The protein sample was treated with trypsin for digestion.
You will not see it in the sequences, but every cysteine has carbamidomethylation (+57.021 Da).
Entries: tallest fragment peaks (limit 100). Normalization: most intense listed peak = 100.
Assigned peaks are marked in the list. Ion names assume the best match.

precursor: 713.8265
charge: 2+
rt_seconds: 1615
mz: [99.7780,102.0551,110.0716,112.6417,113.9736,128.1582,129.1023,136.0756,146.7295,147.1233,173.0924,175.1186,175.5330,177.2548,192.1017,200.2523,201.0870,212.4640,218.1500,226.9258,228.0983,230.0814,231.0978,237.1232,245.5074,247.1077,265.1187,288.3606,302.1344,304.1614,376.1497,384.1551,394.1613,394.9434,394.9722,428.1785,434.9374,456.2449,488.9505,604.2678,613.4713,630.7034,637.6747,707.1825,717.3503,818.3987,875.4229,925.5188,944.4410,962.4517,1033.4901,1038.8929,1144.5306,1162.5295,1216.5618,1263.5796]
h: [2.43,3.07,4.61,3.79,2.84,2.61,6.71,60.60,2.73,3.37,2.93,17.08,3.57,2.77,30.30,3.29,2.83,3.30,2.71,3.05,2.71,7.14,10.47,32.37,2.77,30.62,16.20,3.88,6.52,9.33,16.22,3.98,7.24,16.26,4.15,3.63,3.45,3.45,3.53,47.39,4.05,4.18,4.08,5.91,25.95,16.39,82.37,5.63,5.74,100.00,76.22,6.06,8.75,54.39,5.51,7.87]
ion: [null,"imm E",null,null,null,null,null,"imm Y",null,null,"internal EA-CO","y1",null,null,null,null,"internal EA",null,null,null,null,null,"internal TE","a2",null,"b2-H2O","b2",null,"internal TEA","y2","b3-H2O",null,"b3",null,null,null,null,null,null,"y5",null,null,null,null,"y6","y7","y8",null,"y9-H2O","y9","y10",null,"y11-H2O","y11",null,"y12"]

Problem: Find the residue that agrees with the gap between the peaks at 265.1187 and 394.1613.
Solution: Gap of 129.0426 observed, consistent with residue mass 129.0426 for glutamate (E).

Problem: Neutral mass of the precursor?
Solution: (m/z − 1.00728) × 2 = 1425.638 Da.

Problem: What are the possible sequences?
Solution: YTEASGTLGNEER - secure

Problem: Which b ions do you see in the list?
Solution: b2 and b3.

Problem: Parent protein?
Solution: 14-3-3 protein, putative (G4LUI7), residues 40 to 52.